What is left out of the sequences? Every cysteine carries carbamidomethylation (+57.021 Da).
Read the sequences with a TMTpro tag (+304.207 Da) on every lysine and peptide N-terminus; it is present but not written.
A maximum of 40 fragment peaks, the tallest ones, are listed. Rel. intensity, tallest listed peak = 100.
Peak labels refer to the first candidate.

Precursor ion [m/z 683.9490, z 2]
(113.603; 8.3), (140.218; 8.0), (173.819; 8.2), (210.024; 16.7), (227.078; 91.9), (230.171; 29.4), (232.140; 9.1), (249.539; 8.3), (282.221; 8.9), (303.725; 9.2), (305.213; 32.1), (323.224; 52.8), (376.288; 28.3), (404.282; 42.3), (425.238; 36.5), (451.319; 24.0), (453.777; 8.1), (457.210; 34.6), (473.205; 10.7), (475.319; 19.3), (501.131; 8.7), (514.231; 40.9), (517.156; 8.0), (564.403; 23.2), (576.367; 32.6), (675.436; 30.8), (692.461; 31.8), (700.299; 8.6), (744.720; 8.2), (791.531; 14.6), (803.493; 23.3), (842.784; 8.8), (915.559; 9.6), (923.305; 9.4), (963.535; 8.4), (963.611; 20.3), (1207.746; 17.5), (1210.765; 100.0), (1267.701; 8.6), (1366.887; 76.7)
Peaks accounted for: [(451.319, "y1 +K"), (564.403, "y2 +I"), (692.461, "y3 +Q"), (791.531, "y4 +V"), (963.611, "y6 +AT"), (404.282, "b1 +V"), (475.319, "b2 +A"), (576.367, "b3 +T"), (675.436, "b4 +V"), (803.493, "b5 +Q"), (376.288, "a1"), (1366.887, "precursor"), (305.213, "whole tag")]
Leading candidate: VATVQIK [99%]
Formula: C50[13C]14H113N11[15N]4O16 | Theoretical neutral mass: 1365.8841 Da | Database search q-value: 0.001 | From protein: Microtubule-associated protein 4 (Map4, Q5M7W5) | Location: 559-565 | Organism: Rattus norvegicus | Measured neutral mass: 1365.883 Da | Order not fixed by the main ion series: none

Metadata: This sample is of Rattus norvegicus origin. The sample: material: primary neurons. Cleaved with trypsin. Data were collected on Orbitrap Exploris 480. The software merged each recognised isotope cluster into one peak at charge 1.